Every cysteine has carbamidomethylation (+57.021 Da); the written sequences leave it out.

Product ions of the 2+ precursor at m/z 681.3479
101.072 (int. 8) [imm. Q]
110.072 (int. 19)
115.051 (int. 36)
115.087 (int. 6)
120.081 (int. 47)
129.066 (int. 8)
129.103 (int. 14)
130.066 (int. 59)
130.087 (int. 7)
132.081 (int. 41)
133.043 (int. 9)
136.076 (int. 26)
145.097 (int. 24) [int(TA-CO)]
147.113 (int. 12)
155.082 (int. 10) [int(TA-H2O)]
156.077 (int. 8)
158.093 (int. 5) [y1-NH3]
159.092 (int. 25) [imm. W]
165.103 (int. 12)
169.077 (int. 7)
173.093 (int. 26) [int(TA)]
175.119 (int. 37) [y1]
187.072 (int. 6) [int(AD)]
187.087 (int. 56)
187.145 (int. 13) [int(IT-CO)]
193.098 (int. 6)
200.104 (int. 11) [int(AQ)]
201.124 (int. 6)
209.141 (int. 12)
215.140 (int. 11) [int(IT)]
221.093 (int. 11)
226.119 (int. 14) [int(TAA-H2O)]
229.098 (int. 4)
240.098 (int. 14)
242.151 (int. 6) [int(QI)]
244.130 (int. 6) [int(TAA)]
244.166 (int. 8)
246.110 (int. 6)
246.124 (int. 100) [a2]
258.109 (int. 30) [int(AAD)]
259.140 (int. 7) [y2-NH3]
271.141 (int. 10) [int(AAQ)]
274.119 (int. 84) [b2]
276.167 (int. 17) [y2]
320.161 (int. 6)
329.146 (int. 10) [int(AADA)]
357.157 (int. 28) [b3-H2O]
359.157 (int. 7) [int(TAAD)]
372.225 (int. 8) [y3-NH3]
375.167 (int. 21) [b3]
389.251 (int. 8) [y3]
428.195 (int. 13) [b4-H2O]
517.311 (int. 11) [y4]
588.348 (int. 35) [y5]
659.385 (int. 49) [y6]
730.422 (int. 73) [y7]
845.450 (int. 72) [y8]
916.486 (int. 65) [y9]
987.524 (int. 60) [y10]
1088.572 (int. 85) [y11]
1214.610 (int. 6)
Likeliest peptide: SWTAADAAAQITR
Chance of being right: 99%
Modifications: none
Formula: C58H92N18O20
Theoretical neutral mass: 1360.6735 Da
Error: +5.7 ppm
Cleavages seen: 11 of 12
Observed mass: 1360.681 Da

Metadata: Biological source: Equus caballus. The sample: material: synovial fluid; extract: ProteoMiner depleted. Enzyme used for proteolysis: trypsin. Which instrument? Q Exactive.